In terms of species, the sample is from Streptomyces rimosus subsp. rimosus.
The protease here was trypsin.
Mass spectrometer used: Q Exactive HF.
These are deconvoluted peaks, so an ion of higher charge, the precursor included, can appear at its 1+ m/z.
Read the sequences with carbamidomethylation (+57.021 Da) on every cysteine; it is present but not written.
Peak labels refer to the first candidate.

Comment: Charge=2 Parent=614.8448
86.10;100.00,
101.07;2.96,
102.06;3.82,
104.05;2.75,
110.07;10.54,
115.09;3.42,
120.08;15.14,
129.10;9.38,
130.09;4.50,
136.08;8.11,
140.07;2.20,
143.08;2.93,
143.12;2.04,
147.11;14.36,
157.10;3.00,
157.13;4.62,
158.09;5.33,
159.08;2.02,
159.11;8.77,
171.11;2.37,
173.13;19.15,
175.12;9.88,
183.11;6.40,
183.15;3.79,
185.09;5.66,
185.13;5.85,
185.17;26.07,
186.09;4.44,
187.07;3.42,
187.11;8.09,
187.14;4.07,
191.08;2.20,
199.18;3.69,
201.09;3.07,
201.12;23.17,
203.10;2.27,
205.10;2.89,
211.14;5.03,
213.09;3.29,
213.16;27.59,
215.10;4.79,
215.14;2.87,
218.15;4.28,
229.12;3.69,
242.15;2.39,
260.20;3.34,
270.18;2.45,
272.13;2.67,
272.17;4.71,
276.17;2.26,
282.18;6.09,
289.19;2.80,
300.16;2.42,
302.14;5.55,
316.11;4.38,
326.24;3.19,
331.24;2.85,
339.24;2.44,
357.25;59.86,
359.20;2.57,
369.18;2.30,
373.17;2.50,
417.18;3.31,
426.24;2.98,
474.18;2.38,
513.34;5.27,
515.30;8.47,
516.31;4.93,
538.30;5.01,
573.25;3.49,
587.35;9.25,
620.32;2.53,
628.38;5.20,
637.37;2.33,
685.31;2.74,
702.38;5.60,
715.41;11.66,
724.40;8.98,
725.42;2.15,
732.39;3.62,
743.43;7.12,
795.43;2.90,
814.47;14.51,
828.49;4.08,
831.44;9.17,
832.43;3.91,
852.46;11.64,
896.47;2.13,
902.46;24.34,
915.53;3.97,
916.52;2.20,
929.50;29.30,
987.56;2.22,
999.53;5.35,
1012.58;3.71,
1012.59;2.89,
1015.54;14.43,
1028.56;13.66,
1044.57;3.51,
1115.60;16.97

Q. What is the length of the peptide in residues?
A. 12 residues.

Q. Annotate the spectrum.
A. 147.11 y(1) +K; 260.20 y(2) +L; 357.25 y(3) +P; 513.34 y(5) +GV; 743.43 y(7) +ET; 814.47 y(8) +A; 929.50 y(9) +D; 1028.56 y(10) +V; 1115.60 y(11) +S; 201.12 b(2) +IS; 129.10 y(1)-H2O; 130.09 y(1)-NH3; 339.24 y(3)-H2O; 725.42 y(7)-H2O; 183.11 b(2)-H2O; 282.18 b(3)-H2O; 173.13 a(2); 157.10 internal GV; 159.08 internal TG; 159.11 internal SV-CO; 183.15 internal PL-CO; 187.07 internal DA; 187.11 internal SV; 201.09 internal AE; 211.14 internal PL; 215.10 internal VD; 302.14 internal SVD; 316.11 internal DAE; 373.17 internal SVDA; 86.10 immonium L/I; 102.06 immonium E

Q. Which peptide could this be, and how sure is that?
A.
  ISVDAETGVPLK (prob. 0.99)

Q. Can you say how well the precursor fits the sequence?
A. Taking 614.8428 as the calculated m/z, the error equals +3.2 ppm.

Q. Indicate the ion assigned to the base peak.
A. Identity of m/z 86.10: immonium L/I - the immonium ion of leucine or isoleucine.

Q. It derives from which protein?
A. Outer membrane lipoprotein carrier protein LolA (SRIMR7_22025, A0ABY3Z3D8), residues 257 to 268.